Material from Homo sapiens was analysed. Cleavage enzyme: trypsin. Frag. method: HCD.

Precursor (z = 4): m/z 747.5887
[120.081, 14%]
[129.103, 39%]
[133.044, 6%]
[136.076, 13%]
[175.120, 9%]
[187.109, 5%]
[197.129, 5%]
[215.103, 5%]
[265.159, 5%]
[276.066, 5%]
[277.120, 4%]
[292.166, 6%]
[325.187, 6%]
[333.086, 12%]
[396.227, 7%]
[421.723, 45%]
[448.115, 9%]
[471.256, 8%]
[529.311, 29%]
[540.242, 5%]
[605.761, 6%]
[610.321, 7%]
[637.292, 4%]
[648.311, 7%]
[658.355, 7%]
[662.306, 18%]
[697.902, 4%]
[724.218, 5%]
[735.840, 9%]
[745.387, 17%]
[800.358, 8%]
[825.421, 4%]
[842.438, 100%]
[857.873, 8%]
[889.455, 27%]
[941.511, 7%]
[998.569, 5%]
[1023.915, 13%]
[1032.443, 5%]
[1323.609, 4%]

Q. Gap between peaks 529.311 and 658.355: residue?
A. The separation is 129.044, consistent with glutamate (E) at residue mass 129.043.

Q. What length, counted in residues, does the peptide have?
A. Peptide length = 25 residues.

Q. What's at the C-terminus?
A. R = arginine.

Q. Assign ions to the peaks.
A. 175.12 [y1 +R]; 529.31 [y4 +PKE]; 265.16 [y4^2]; 658.36 [y5 +E]; 745.39 [y6 +S]; 842.44 [y7 +P]; 421.72 [y7^2]; 941.51 [y8 +V]; 471.26 [y8^2]; 637.29 [y11^2 +C(+57.02)GD]; 292.17 [b2 +YK]; 540.24 [b9^2]; 605.76 [b10^2 +M]; 1323.61 [b11 +I]; 662.31 [b11^2]; 735.84 [b12^2 +F]; 800.36 [b13^2 +E]; 857.87 [b14^2 +D]; 1023.92 [b17^2 +C(+57.02)GD]; 187.11 [int. DV-28]; 197.13 [int. VP]; 215.10 [int. DV]; 276.07 [int. DC(+57.02)]; 277.12 [int. FE]; 333.09 [int. DC(+57.02)G]; 448.12 [int. DC(+57.02)GD]; 120.08 [imm(F)]; 133.04 [imm(C(cam))]; 136.08 [imm(Y)]

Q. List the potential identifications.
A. YKDSAQRDDMIFEDC(+57.02)GDVPSEPKER, very high, 99%

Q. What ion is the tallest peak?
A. The signal at m/z 842.438 corresponds to y7, namely the last 7 residues (PSEPKER), charge 1+.

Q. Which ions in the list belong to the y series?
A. y1, y4, y5, y6, y7, y8 and y11.